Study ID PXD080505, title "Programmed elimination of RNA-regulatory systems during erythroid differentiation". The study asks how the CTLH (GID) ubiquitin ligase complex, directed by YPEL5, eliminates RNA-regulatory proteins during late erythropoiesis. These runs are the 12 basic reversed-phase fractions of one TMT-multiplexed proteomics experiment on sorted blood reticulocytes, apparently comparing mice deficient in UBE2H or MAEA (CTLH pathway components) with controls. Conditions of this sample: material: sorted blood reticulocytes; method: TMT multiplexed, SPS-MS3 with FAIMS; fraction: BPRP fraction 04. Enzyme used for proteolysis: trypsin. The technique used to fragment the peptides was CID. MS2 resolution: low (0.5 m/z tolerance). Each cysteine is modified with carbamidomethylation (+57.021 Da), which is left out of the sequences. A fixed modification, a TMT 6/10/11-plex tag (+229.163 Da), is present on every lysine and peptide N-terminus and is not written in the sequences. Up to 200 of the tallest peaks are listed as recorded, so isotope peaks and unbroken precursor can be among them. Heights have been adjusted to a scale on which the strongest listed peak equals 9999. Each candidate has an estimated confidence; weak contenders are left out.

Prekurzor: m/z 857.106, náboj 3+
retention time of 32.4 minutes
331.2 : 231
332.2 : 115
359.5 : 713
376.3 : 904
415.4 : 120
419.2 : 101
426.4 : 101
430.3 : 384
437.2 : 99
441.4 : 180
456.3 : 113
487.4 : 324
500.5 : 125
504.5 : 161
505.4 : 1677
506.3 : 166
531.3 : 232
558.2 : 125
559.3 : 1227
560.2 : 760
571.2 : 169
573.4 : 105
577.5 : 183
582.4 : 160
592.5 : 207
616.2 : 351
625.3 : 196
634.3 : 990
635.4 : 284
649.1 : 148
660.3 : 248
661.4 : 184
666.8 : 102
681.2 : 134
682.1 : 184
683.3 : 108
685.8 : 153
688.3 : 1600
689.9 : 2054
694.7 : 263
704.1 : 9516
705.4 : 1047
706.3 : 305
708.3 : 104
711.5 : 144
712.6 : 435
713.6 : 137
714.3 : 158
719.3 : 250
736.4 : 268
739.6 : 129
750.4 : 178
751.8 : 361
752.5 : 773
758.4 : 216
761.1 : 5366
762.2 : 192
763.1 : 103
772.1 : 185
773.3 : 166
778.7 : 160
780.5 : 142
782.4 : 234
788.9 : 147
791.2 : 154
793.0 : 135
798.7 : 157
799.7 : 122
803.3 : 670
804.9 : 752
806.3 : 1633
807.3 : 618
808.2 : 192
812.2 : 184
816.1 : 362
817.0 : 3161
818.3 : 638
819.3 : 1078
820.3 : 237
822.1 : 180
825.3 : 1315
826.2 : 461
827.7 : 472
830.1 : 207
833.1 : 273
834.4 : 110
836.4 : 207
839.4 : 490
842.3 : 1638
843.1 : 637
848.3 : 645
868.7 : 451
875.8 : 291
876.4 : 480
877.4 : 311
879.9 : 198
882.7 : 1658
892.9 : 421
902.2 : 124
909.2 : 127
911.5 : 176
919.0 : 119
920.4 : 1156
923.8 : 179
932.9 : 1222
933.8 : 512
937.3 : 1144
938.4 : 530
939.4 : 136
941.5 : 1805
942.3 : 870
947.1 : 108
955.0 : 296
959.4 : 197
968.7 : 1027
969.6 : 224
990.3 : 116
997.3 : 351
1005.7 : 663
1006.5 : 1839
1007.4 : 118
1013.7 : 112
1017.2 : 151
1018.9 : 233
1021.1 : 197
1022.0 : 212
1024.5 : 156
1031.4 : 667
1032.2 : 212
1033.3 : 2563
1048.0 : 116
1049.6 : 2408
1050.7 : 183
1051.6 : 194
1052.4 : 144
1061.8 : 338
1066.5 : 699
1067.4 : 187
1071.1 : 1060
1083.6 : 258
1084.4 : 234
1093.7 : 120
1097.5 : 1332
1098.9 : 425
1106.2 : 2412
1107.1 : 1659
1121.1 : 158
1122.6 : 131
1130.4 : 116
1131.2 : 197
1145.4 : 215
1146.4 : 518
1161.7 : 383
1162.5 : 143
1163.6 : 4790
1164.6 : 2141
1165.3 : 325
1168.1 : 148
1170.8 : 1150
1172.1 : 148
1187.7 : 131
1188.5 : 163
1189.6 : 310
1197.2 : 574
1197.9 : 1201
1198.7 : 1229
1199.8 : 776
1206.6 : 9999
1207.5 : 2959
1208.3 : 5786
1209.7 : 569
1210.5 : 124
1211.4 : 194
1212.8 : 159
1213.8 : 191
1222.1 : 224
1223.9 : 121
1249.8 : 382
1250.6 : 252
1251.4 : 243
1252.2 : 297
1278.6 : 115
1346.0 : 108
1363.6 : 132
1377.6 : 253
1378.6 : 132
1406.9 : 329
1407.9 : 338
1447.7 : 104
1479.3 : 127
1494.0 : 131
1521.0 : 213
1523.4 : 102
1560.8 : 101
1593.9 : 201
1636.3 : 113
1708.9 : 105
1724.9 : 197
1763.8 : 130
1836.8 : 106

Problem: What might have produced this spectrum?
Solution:
#1 EAEEMTEKPEMTAEEK | 99%

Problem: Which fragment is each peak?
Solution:
331.2,a1
376.3,y1
430.3,b2
487.4,y2-H2O
505.4,y2
506.3,y2+i
531.3,a3
559.3,b3
634.3,y3
635.4,y3+i
688.3,b4
704.1,b8²⁺
705.4,y4
706.3,y4+i
761.1,y9²⁺
806.3,y5
807.3,y5+i
817.0,b10²⁺
819.3,b5
820.3,b5+i
825.3,y10²⁺
882.7,b11²⁺
920.4,b6
937.3,y6
938.4,y6+i
941.5,y12²⁺
968.7,b13²⁺
1006.5,y13²⁺
1031.4,b7-H2O
1033.3,b14²⁺
1049.6,b7
1050.7,b7+i
1066.5,y7
1067.4,y7+i
1106.2,y15²⁺
1163.6,y8
1164.6,y8+i
1406.9,b8
1407.9,b8+i
1521.0,y9